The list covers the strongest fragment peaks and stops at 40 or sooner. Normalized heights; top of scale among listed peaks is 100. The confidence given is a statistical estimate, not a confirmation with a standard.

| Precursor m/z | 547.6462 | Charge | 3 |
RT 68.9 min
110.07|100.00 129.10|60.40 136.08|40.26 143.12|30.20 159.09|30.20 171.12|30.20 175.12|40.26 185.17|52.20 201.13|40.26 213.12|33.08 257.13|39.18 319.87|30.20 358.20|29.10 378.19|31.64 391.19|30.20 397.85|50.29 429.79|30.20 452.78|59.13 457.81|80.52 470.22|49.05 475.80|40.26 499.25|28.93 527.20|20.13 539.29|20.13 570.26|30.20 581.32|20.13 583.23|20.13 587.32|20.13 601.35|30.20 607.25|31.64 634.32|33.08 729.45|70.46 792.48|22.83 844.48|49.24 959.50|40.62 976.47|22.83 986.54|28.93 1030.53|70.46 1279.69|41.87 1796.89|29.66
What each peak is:
175.12  y1 +R
601.35  y5
729.45  y6 +K
844.48  y7 +D
959.50  y8 +D
1030.53  y9 +A
185.17  a2
Rank 1: VIAVDIADDKLELAR - 90%
Mods: none
Formula: C72H125N19O24
Protein: Alcohol dehydrogenase (Cgl2807, Q8NLX9)
Residues: 199-213
Species: Corynebacterium glutamicum
Order taken from the database: V1-I6, L11-A14

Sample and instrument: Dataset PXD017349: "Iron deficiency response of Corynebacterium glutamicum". Taxonomy: Corynebacterium glutamicum ATCC 13032. Sample details: strain: ATCC 13032; genotype: wild type; material: cells; medium: glucose minimal medium; time: late exponential phase; treatment: regular iron; dose: 36 µM iron. For digestion, trypsin was used. The measurements were made on TripleTOF 6600.